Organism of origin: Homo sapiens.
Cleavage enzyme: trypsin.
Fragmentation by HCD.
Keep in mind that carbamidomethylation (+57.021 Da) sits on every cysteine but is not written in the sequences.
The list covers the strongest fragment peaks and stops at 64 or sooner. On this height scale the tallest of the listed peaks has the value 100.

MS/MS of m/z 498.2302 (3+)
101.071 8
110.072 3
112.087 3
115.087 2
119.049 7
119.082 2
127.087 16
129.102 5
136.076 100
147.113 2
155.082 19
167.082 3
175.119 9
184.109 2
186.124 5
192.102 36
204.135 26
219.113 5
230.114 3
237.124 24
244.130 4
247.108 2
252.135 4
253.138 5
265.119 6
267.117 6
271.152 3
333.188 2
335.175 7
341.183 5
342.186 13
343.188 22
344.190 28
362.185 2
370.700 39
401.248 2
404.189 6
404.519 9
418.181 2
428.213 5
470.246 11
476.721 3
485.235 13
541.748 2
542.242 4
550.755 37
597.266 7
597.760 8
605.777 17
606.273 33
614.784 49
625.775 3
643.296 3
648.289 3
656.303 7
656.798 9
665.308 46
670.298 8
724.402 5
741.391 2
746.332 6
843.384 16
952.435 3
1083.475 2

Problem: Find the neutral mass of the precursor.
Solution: M = (m/z − 1.00728) × 3 = 1491.669 Da.

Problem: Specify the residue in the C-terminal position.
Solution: Arginine (R)

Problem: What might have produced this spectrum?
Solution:
1) YTQMNDNRHGTR [0.99]

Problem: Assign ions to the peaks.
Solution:
101.071 → immonium Q
110.072 → immonium H
112.087 → immonium R-NH3
136.076 → immonium Y
175.119 → y1
230.114 → internal-TQ
237.124 → a2
247.108 → b2-H2O
265.119 → b2
271.152 → internal-NR
333.188 → y3
362.185 → y6-NH3^2
370.700 → y6^2
428.213 → y7^2
470.246 → y4
476.721 → y8-NH3^2
485.235 → y8^2
541.748 → y9-H2O^2
542.242 → y9-NH3^2
550.755 → y9^2
605.777 → y10-H2O^2
606.273 → y10-NH3^2
614.784 → y10^2
656.303 → y11-H2O^2
656.798 → y11-NH3^2
665.308 → y11^2
952.435 → y8-NH3
1083.475 → y9-NH3

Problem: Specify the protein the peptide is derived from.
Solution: Furin (FURIN, P09958), residues 186 to 197.

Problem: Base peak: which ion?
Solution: At m/z 136.076: immonium Y, corresponding to the immonium ion of tyrosine.